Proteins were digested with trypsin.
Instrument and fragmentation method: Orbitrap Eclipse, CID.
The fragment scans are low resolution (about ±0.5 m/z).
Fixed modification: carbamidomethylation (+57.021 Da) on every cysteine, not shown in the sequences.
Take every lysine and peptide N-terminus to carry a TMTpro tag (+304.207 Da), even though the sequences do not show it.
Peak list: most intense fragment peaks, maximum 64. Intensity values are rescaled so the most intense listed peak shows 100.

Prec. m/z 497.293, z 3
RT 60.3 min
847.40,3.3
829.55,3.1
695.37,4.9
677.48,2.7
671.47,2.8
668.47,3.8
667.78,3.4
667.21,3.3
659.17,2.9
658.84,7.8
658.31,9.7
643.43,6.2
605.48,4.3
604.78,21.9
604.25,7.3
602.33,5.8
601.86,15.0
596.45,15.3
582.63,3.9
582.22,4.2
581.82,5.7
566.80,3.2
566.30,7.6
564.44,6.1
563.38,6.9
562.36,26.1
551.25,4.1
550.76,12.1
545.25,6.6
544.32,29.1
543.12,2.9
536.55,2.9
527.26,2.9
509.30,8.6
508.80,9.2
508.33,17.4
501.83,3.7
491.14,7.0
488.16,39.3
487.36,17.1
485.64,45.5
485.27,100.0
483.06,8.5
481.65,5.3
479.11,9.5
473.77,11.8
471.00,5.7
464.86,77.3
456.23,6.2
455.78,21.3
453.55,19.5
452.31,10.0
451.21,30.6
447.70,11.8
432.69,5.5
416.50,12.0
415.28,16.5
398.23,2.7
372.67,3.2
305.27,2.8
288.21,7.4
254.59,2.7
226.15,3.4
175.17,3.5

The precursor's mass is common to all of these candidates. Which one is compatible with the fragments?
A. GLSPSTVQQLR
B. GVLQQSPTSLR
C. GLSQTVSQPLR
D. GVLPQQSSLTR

Answer: A

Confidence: 99%
Identified fragments: y1 at 175.17, y2 at 288.21, y4 at 544.32, y5 at 643.43, y8++ at 464.86, y9++ at 508.33, b3 at 562.36, b6 at 847.40, b7++ at 473.77, b9++ at 601.86, b10++ at 658.31, y8-H2O++ at 455.78, b6-H2O++ at 415.28, y4 M+1 at 545.25, b3 M+1 at 563.38